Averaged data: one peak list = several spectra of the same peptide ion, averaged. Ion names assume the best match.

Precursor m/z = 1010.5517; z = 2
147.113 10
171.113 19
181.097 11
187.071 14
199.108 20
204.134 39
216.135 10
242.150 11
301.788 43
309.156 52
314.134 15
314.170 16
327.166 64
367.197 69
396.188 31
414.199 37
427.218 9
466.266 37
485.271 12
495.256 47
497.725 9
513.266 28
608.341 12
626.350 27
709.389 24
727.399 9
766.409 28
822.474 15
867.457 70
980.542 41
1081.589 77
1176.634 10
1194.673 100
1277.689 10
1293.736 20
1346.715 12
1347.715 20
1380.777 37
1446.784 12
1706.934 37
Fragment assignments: y1 (147.113) | y2 (204.134) | y3 (367.197) | y4 (466.266) | y7 (766.409) | y8 (867.457) | y9 (980.542) | y10 (1081.589) | y11 (1194.673) | y12 (1293.736) | y13 (1380.777) | y16 (1706.934) | b2 (187.071) | b3 (314.170) | internal-PT-CO (171.113) | internal-PT-H2O (181.097) | internal-PT (199.108) | internal-PTQ-H2O (309.156) | internal-PTQ (327.166) | internal-PTQS (414.199) | internal-PTQSV (513.266) | internal-PTQSVL (626.350)
Suggested sequence: DAI[+14.0157]PTQSVLTITSNVVYGK (0.99)
Calculated monoisotopic mass: 2019.0888 Da
Backbone bonds with an ion: 13 of 18
Protein match: Formate acetyltransferase 1 (pflB, P09373)
Organism: Escherichia coli

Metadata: Material from Escherichia coli was analysed. Peptide fragmentation: HCD.